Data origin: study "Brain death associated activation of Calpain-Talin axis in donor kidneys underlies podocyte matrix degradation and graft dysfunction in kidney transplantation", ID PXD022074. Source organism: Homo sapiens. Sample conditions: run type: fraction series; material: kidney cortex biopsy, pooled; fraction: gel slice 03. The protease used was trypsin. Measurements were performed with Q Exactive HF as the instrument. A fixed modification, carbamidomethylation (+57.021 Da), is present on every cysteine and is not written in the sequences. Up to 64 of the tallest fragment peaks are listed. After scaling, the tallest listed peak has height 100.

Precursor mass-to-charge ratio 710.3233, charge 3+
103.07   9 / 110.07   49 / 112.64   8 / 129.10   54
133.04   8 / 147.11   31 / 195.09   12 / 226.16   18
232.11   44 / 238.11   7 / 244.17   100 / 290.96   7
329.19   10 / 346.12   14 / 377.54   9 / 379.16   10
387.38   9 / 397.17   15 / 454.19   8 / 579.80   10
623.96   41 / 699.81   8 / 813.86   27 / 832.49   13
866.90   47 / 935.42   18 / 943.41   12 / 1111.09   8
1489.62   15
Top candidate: CVHGICEDLMREQAGEPK, probable, 90%
Modifications: only the fixed ones; Matched intensity: 77%; Source protein: Cubilin (CUBN, O60494); Position in protein: 225-242; Organism: Homo sapiens; Observed mass: 2127.948 Da
Peak labels: 147.11 [y1+] | 244.17 [y2+] | 579.80 [y10++] | 866.90 [y15++] | 935.42 [y16++] | 623.96 [y16+++] | 397.17 [b3+] | 454.19 [b4+] | 943.41 [b16++] | 129.10 [y1-H2O+] | 226.16 [y2-H2O+] | 379.16 [b3-H2O+] | 133.04 [a1+] | 232.11 [a2+] | 195.09 [internal-HG] | 110.07 [H immonium]